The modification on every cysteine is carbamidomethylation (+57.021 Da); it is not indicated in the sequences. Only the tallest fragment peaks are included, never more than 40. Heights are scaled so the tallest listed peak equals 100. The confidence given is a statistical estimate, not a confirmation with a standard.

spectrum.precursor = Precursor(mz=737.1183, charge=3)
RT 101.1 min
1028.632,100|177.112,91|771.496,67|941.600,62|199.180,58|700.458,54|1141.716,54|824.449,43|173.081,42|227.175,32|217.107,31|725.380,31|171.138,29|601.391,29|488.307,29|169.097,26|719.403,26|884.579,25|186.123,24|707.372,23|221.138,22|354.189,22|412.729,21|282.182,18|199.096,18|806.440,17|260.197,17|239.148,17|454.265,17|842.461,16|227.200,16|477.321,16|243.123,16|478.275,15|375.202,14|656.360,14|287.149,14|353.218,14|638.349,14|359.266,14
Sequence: IIPAIATTTSVLSGLAVLEVIK (confident, 99%)
Modifications: none | Theoretical neutral mass: 2208.3345 Da | Matched intensity: 51% | Source protein: E1 ubiquitin-activating enzyme (Uba1, Q8T0L3) | Residues: 1029-1050 | Measured neutral mass: 2208.333 Da
Peak identities:
internal PA: 169.097
a2: 199.180
b2: 227.175
y2: 260.197
internal IPA: 282.182
internal PAIA: 353.218
y3: 359.266
internal PAIAT: 454.265
y4: 488.307
y5: 601.391
y6: 700.458
y7: 771.496
y8: 884.579
y9: 941.600
y10: 1028.632
y11: 1141.716

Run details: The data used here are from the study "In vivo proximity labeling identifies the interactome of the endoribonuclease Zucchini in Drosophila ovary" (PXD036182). The origin of the sample is Drosophila melanogaster. TurboID proximity labeling in Drosophila ovaries was used to map the proximal proteome of the piRNA biogenesis endoribonuclease Zucchini (Zuc). Biotinylated peptides from ovaries expressing Zuc-TurboID were compared with a control TurboID construct, here a nuclear export signal (NES) TurboID. Sample details: material: ovary; genotype: transgenic Zucchini-TurboID; treatment: bait: Zucchini-TurboID; extract: streptavidin-enriched biotinylated peptides. Protease used: trypsin. The instrument in this experiment was Orbitrap Eclipse; ions were fragmented by HCD.